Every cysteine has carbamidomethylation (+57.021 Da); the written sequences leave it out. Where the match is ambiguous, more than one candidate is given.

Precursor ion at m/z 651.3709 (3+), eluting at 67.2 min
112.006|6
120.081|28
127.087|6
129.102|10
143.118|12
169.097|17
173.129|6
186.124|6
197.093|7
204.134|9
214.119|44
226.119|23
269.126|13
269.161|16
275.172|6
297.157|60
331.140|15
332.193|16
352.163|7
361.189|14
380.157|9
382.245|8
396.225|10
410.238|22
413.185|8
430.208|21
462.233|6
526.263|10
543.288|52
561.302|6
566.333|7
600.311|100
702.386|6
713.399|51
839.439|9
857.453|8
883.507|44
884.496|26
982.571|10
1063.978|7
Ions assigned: 600.311 = y7; 297.157 = internal PAGA; 543.288 = y6; 713.399 = y8; 214.119 = b2; 883.507 = y10; 120.081 = Imm-F; 226.119 = internal PAG; 410.238 = internal PAGAI; 430.208 = b4-H2O; 169.097 = internal PA; 332.193 = y4; 361.189 = b3; 269.126 = internal GPN; 129.102 = y1-H2O; 526.263 = y6-NH3; 982.571 = y11; 839.439 = b9-H2O; 204.134 = y2; 857.453 = b9; 197.093 = b2-NH3; 275.172 = y3; 561.302 = b5; 462.233 = internal NFSI; 186.124 = a2
Proposed peptide: VNFSIPAGAIVGIIGPNGAGK (confidence 0.99)
Calculated monoisotopic mass: 1951.0891 Da | Mass error: +0.9 ppm | Intensity explained: 80% | Cleavages seen: 12 of 20 | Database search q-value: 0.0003 | Protein match: Energy-dependent translational throttle protein EttA (ettA, S5ZVB3) | Observed mass: 1951.091 Da | Residues whose order the peaks leave open: V1-N2, S4-I5, P6-A9, G12-I13, P16-N17, G20-K21

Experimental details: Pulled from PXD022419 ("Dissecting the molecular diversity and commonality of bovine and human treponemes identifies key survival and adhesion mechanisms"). Sample conditions: organism: Treponema pedis; material: cell pellet. The digest was prepared with trypsin. Acquisition was done on Q Exactive.